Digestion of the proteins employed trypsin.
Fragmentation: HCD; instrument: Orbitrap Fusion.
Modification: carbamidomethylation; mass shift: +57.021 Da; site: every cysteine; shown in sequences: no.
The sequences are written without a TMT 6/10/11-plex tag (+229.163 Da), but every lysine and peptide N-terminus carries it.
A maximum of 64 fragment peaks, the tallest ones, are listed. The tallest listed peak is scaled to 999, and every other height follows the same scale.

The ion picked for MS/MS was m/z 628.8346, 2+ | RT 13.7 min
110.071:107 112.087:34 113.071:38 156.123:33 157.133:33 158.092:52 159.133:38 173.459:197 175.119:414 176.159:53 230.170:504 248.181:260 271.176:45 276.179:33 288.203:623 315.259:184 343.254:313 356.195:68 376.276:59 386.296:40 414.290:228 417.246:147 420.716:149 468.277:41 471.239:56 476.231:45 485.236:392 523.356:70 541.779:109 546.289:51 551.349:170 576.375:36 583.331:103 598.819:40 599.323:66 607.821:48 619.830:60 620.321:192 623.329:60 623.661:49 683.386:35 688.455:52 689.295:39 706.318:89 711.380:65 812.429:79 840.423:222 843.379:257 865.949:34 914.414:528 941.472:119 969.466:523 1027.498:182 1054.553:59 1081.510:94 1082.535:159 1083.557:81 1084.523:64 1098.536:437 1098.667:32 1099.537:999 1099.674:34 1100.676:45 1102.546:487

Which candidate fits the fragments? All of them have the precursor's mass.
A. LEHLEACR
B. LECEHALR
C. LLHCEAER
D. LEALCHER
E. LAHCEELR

E = LAHCEELR. Number of matched b and y ions: 5 for A, 8 for B, 5 for C, 5 for D and 17 for E.

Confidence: 0.99
Labelled peaks:
175.12,y1+
288.20,y2+
417.25,y3+
546.29,y4+
706.32,y5+
843.38,y6+
914.41,y7+
343.25,b1+
414.29,b2+
551.35,b3+
711.38,b4+
356.20,b4++
840.42,b5+
420.72,b5++
969.47,b6+
485.24,b6++
541.78,b7++
158.09,y1-NH3+
271.18,y2-NH3+
689.30,y5-NH3+
476.23,b6-H2O++
315.26,a1+
386.30,a2+
523.36,a3+
683.39,a4+
812.43,a5+
941.47,a6+
619.83,p-H2O++
620.32,p-NH3++
110.07,immonium H
112.09,immonium R-NH3
230.17,whole tag